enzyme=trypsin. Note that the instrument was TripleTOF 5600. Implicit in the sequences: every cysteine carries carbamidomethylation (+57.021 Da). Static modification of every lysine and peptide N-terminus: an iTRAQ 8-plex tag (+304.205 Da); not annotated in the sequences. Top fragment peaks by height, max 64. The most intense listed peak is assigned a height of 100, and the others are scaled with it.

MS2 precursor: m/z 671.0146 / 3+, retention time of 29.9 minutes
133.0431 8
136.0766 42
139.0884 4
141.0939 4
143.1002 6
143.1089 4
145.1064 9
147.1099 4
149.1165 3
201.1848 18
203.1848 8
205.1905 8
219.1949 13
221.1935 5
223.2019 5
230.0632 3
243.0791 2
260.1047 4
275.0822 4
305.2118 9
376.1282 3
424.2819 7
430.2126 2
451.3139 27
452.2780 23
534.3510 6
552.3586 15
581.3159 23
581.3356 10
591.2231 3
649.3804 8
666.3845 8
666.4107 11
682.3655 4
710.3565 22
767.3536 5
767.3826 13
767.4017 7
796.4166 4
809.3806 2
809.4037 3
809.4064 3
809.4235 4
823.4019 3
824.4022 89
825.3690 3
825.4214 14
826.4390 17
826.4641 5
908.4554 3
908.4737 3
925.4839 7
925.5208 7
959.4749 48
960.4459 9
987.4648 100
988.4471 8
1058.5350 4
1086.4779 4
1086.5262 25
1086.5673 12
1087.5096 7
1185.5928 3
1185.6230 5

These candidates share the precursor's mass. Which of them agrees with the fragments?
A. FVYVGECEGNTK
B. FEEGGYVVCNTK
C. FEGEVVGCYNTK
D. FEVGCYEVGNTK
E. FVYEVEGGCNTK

It is B, FEEGGYVVCNTK. The b and y ion matches total 4 for A, 13 for B, 6 for C, 5 for D and 6 for E.

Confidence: 99%
Explained peaks: 133.0431 = Imm-C(cam), 136.0766 = Imm-Y, 260.1047 = VC internal, 305.2118 = tag ion, 376.1282 = CNT internal, 424.2819 = a1, 451.3139 = y1, 452.2780 = b1, 534.3510 = y2-H2O, 552.3586 = y2, 581.3159 = b2, 649.3804 = y3-NH3, 666.4107 = y3, 682.3655 = a3, 710.3565 = b3, 767.3826 = b4, 809.4064 = y4-NH3, 824.4022 = b5, 826.4390 = y4, 908.4737 = y5-NH3, 925.5208 = y5, 959.4749 = a6, 987.4648 = b6, 1058.5350 = a7, 1086.5262 = b7, 1185.6230 = b8